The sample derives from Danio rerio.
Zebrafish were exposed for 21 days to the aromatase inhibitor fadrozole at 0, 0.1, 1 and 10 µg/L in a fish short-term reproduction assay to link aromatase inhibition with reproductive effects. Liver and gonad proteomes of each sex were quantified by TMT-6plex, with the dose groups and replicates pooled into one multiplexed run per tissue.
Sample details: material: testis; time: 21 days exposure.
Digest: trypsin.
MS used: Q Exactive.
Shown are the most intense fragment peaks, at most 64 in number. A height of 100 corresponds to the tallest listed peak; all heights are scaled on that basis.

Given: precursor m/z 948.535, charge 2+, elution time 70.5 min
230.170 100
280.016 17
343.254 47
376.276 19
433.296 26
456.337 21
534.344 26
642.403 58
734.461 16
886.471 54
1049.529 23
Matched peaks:
376.276 y1 +K[TMT6plex]
433.296 y2 +G
534.344 y3 +T
734.461 y5 +TV
343.254 b1 +[TMT6plex]-L
456.337 b2 +L
642.403 b4 +AD
886.471 b6 +ED
1049.529 b7 +Y
230.170 intact tag
Top hit: [TMT6plex]-LLADEDYLTVTGK[TMT6plex]
Estimated confidence: firm, 99%
Calculated monoisotopic mass: 1895.0657 Da | Bond coverage: 9 of 12 | Protein match: DNA replication licensing factor MCM4 (mcm4, Q6NZV2) | Neutral mass: 1895.055 Da